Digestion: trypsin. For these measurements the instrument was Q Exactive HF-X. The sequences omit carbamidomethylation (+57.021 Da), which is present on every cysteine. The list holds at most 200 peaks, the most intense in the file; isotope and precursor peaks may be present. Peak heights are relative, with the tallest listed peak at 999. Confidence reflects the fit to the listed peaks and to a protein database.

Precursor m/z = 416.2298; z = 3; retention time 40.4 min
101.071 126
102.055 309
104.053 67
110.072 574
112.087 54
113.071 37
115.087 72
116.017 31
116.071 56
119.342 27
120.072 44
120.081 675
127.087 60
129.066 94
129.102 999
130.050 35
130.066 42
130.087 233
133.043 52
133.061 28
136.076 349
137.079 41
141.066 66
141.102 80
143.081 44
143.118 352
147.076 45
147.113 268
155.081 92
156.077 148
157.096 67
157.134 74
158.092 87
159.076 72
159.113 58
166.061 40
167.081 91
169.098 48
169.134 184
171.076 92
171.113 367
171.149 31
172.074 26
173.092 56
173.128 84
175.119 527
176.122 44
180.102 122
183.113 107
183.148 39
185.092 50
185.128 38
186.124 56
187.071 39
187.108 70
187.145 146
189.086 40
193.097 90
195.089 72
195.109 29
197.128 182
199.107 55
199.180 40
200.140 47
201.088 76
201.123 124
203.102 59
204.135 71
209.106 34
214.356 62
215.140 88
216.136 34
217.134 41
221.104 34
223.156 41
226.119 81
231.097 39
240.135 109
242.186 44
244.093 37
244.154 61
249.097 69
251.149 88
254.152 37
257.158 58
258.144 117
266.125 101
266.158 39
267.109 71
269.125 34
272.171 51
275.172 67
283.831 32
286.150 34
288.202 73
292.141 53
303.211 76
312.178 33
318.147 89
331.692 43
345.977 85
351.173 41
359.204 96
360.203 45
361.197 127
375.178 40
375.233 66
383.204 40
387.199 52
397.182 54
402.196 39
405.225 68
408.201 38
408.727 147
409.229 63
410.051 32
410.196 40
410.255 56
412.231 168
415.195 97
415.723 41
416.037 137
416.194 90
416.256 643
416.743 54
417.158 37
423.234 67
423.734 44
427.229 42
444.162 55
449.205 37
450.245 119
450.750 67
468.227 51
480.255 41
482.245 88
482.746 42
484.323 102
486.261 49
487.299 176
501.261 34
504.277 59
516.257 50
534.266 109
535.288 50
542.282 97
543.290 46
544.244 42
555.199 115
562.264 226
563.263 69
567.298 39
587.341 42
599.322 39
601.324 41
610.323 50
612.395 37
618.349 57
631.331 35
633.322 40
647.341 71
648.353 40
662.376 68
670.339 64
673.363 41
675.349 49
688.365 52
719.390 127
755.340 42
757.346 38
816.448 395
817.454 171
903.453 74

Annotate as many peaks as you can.
147.113 y1+ +K, 275.172 y2+ +Q, 412.231 y3+ +H, 662.376 y5+ +HI, 331.692 y5++, 719.390 y6+ +G, 816.448 y7+ +P, 408.727 y7++, 482.245 y8++ +M[Oxidation], 567.298 y10++ +GI, 171.113 b2+ +IG, 129.102 y1-H2O+, 130.087 y1-NH3+, 258.144 y2-NH3+, 450.245 y8-CH4SO++, 143.118 a2+, 292.141 internal-PGH, 318.147 internal-GIM[Oxidation], 405.225 internal-PGHI, 542.282 internal-PGHIH, 670.339 internal-PGHIHQ, 101.071 imm(Q), 104.053 imm(M), 110.072 imm(H), 409.229 y7++ isotope, 450.750 y8-CH4SO++ isotope, 482.746 y8++ isotope, 543.290 internal-PGHIH isotope, 817.454 y7+ isotope

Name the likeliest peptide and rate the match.
1) IGIM[Oxidation]PGHIHQK (prob. 0.99)